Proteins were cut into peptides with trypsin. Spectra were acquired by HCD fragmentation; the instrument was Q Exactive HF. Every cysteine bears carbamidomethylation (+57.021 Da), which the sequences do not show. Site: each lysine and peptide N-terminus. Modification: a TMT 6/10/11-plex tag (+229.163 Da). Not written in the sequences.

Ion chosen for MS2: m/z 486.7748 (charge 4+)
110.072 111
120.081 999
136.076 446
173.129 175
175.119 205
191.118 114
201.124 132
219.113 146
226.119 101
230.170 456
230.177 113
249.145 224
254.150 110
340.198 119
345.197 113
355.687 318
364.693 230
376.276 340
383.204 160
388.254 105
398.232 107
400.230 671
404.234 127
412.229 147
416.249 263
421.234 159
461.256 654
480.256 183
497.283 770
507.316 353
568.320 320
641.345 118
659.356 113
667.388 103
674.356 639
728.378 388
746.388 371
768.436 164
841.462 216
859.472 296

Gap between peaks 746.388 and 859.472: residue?
A residue mass of 113.084, that of leucine or isoleucine (L/I), matches the observed gap of 113.084.

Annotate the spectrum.
y1 (175.12); y4 (400.23); y5 (497.28); y5 2+ (249.15); y6 (568.32); y7 (667.39); y8 (768.44); b2 (404.23); b3 (461.26); b5 (659.36); b6 (746.39); b7 (859.47); y4-NH3 (383.20); y5-NH3 (480.26); b5-H2O (641.35); b6-H2O (728.38); b7-H2O (841.46); int SL-CO (173.13); int FA-CO (191.12); int SL (201.12); int FA (219.11); int PGA (226.12); Imm-F (120.08); whole tag (230.17)

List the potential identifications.
#1 SSGPTSLFAVTVAPPGAR 0.99

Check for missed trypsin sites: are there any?
The peptide contains none.

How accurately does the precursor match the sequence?
From the calculated m/z, 486.7743, an error of +1.1 ppm follows.

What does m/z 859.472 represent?
Ion: b7. m/z: 859.472. Corresponds to the first 7 residues (SSGPTSL), charge 1+.

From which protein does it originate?
Heterogeneous nuclear ribonucleoprotein U (HNRNPU, Q00839), residues 187 to 204.